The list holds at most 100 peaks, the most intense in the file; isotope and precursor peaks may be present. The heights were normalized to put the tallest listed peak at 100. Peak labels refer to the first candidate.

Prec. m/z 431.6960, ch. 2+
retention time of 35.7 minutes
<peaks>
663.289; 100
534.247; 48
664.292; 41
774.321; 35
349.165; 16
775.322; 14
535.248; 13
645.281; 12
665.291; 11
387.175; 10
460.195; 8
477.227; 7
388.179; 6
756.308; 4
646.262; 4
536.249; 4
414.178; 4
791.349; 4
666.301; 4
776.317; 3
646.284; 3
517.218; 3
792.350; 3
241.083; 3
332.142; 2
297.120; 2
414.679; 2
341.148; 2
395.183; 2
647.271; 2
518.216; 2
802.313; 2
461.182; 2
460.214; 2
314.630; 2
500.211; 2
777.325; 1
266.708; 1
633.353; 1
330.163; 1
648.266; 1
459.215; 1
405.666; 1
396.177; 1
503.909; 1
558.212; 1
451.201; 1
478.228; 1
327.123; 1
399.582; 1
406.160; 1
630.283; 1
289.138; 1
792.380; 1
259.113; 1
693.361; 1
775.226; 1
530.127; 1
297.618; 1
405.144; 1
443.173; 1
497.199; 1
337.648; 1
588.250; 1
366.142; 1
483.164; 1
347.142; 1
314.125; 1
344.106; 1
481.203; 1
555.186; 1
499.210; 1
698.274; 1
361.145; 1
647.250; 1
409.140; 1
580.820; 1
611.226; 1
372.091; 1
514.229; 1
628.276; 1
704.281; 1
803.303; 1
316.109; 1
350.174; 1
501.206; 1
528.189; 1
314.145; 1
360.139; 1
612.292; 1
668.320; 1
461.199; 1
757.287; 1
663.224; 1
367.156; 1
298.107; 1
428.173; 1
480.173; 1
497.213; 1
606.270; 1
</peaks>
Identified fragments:
349.165,y2+
477.227,y3+
534.247,y4+
663.289,y5+
791.349,y6+
396.177,y6++
514.229,b5+
459.215,y3-H2O+
460.195,y3-NH3+
517.218,y4-NH3+
259.113,y4-NH3++
645.281,y5-H2O+
646.262,y5-NH3+
774.321,y6-NH3+
387.175,y6-H2O++
497.199,b5-NH3+
461.199,y3-NH3+ isotope
478.228,y3+ isotope
535.248,y4+ isotope
536.249,y4+ 2nd isotope
646.284,y5-H2O+ isotope
647.271,y5-NH3+ isotope
664.292,y5+ isotope
665.291,y5+ 2nd isotope
666.301,y5+ 3rd isotope
775.322,y6-NH3+ isotope
792.350,y6+ isotope
Interpretation: AQEGQC[+71.0371]R (secure)
Formula: C32H55N13O13S | Theoretical neutral mass: 861.3763 Da | Precursor mass error: +1.3 ppm | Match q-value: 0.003 | Source protein: Ubiquitin carboxyl-terminal hydrolase isozyme L1 (UCHL1, P09936) | Organism: Homo sapiens | Measured neutral mass: 861.377 Da | Termini: one end was not made by the enzyme

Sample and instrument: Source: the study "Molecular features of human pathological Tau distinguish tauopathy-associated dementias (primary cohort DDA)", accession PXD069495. The sample originates from Homo sapiens. Sample conditions: material: cerebral cortex; clinical group: chronic traumatic encephalopathy; extract: sarkosyl-insoluble fraction. Protease for the digest: trypsin. Acquired on timsTOF Pro.